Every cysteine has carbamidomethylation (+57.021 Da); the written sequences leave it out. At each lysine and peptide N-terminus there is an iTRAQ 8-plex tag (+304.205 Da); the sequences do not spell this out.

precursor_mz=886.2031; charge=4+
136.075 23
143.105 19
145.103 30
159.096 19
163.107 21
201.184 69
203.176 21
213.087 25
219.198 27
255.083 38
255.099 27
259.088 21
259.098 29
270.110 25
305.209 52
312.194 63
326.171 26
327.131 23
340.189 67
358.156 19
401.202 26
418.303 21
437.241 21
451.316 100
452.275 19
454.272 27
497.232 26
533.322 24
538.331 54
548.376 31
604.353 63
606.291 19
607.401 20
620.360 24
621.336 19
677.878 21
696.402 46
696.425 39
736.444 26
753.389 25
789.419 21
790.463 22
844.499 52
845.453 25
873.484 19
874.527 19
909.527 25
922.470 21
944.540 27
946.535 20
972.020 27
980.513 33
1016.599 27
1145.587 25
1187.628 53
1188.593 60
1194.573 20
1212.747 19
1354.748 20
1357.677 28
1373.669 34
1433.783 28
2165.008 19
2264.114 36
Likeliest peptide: SLDWGPSGGPDLIVDDGGDATLLIHEGVK (fairly confident)
Elemental formula: C143[13C]14H249N39[15N]2O51
Monoisotopic mass: 3540.8562 Da
Share of listed intensity explained: 20%
Bonds covered: 9 of 28
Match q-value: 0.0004
Protein's organism: Arachis hypogaea
Measured neutral mass: 3540.783 Da
Residues the ladder does not order: S1-D3, W4-D11, D15-T21, G27-V28
What each peak is:
136.075 23 unassigned
143.105 19 unassigned
145.103 30 unassigned
159.096 19 unassigned
163.107 21 unassigned
201.184 69 unassigned
203.176 21 unassigned
213.087 25 unassigned
219.198 27 unassigned
255.083 38 unassigned
255.099 27 unassigned
259.088 21 unassigned
259.098 29 unassigned
270.110 25 unassigned
305.209 52 tag ion
312.194 63 unassigned
326.171 26 unassigned
327.131 23 unassigned
340.189 67 unassigned
358.156 19 unassigned
401.202 26 unassigned
418.303 21 unassigned
437.241 21 y5²⁺
451.316 100 y1
452.275 19 unassigned
454.272 27 unassigned
497.232 26 unassigned
533.322 24 unassigned
538.331 54 unassigned
548.376 31 unassigned
604.353 63 unassigned
606.291 19 unassigned
607.401 20 y3
620.360 24 b3
621.336 19 unassigned
677.878 21 unassigned
696.402 46 unassigned
696.425 39 unassigned
736.444 26 y4
753.389 25 unassigned
789.419 21 unassigned
790.463 22 unassigned
844.499 52 unassigned
845.453 25 b5-H2O
873.484 19 y5
874.527 19 unassigned
909.527 25 unassigned
922.470 21 y15²⁺
944.540 27 unassigned
946.535 20 unassigned
972.020 27 y16²⁺
980.513 33 unassigned
1016.599 27 unassigned
1145.587 25 unassigned
1187.628 53 unassigned
1188.593 60 unassigned
1194.573 20 unassigned
1212.747 19 y8
1354.748 20 unassigned
1357.677 28 unassigned
1373.669 34 b11
1433.783 28 unassigned
2165.008 19 unassigned
2264.114 36 unassigned

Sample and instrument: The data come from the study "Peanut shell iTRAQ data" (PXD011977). Sample: Arachis hypogaea. Conditions of this sample: run type: fraction series; material: shell; extract: high-pH reversed-phase peptide fraction; itraq channels: mixed treatment conditions. The proteins had been digested by trypsin. The instrument was TripleTOF 5600.